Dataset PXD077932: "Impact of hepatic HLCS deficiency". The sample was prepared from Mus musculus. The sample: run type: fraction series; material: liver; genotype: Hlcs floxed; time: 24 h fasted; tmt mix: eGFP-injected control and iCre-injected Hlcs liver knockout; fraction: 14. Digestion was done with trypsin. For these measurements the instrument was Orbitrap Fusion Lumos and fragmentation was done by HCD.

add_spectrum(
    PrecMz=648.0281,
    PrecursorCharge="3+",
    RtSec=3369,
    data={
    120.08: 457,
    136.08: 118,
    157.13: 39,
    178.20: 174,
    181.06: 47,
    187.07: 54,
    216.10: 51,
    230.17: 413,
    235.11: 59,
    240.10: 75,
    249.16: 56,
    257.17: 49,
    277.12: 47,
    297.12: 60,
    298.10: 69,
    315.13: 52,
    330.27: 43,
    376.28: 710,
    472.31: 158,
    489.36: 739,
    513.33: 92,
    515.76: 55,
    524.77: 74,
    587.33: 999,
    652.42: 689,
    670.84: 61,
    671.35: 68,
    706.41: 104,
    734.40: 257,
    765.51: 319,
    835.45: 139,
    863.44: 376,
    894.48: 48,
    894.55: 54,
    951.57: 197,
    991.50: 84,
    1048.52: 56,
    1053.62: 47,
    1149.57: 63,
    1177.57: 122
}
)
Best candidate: K(+229.16)NDFEQGELYLK(+229.16)
P(correct): 98%
Alternative assignments: n/a
Calculated mass: 1941.0613 Da
Mass error: +0.6 ppm
Intensity explained: 87%
Cleavages seen: 10 of 11
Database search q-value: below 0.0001
Assigned peaks:
y1 +K(+229.16) 376.28
y2 +L 489.36
y3 +Y 652.42
y4 +L 765.51
y5 +E 894.55
y6 +G 951.57
b2 +K(+229.16)N 472.31
b3 +D 587.33
b4 +F 734.40
b5 +E 863.44
b6 +Q 991.50
b7 +G 1048.52
b7^2 524.77
b8 +E 1177.57
b7-18^2 515.76
a1 330.27
a4 706.41
a5 835.45
a8 1149.57
int GE 187.07
int FE 277.12
int EQG-18 297.12
int EQG 315.13
immonium F 120.08
immonium Y 136.08
intact tag 230.17